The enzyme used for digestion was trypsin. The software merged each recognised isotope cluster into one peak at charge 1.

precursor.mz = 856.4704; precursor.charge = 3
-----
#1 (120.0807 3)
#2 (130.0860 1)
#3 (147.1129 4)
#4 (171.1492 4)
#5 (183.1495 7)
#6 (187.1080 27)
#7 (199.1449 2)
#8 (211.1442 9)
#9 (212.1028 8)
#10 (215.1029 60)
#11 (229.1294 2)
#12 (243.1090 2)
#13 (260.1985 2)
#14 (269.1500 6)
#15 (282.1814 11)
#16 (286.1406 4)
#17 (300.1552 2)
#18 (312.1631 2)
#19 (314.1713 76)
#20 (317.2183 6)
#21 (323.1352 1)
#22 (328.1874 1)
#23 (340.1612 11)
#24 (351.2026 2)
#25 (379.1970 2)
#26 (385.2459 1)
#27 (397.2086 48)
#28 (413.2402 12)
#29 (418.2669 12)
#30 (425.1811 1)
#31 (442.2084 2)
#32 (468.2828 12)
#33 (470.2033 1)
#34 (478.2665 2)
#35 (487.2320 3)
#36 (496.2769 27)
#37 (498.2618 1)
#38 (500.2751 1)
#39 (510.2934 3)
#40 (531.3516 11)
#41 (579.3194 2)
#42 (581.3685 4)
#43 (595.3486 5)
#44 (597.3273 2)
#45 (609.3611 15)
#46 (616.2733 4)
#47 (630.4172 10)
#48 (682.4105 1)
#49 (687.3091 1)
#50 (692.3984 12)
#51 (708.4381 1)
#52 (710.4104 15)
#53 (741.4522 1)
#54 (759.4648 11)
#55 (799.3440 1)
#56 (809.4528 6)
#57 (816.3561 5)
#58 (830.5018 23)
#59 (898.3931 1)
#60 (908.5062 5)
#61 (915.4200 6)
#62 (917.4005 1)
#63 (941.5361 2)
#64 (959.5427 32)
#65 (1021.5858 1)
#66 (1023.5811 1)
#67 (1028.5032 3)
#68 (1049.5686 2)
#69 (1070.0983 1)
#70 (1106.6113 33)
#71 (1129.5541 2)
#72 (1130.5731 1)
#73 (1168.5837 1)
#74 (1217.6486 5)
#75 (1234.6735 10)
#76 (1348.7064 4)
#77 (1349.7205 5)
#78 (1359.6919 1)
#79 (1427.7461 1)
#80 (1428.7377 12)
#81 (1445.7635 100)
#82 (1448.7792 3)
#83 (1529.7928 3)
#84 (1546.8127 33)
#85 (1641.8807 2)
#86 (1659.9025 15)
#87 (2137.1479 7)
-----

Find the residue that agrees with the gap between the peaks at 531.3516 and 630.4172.
The separation is 99.0656, consistent with valine (V) at residue mass 99.0684.

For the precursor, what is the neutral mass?
It is 2566.389 Da, since (m/z − 1.00728) × 3 gives that value.

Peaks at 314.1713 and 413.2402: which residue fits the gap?
Measured gap 99.0689 versus residue mass 99.0684: a match to valine (V).

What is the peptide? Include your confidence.
#1 DVVVPLADVLTPNQFEAEVLTGLK [99%]

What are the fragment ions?
147.1129: y1
260.1985: y2
317.2183: y3
418.2669: y4
531.3516: y5
630.4172: y6
759.4648: y7
830.5018: y8
959.5427: y9
1106.6113: y10
1234.6735: y11
1348.7064: y12
1445.7635: y13
1546.8127: y14
1659.9025: y15
215.1029: b2
314.1713: b3
413.2402: b4
510.2934: b5
809.4528: b8
908.5062: b9
1021.5858: b10
130.0860: y1-NH3
741.4522: y7-H2O
941.5361: y9-H2O
1217.6486: y11-NH3
1427.7461: y13-H2O
1428.7377: y13-NH3
1529.7928: y14-NH3
1641.8807: y15-H2O
2137.1479: y20-H2O
187.1080: a2
385.2459: a4
171.1492: internal VV-CO
183.1495: internal PL-CO
199.1449: internal VV
211.1442: internal PL
212.1028: internal PN
243.1090: internal NQ
282.1814: internal PLA
286.1406: internal ADV
300.1552: internal LAD
328.1874: internal DVL
340.1612: internal PNQ
397.2086: internal PLAD
487.2320: internal PNQF
496.2769: internal PLADV
609.3611: internal PLADVL
616.2733: internal PNQFE
687.3091: internal PNQFEA
120.0807: imm(F)
1349.7205: y12 iso1

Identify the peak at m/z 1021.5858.
m/z 1021.5858, ion b10, the first 10 residues (DVVVPLADVL), charge 1+.

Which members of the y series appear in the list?
y1, y2, y3, y4, y5, y6, y7, y8, y9, y10, y11, y12, y13, y14 and y15.

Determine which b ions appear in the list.
b2, b3, b4, b5, b8, b9 and b10.

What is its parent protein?
Pyridoxal kinase (LOC113499034, A0A7E5W3S8, Trichoplusia ni), residues 135 to 158.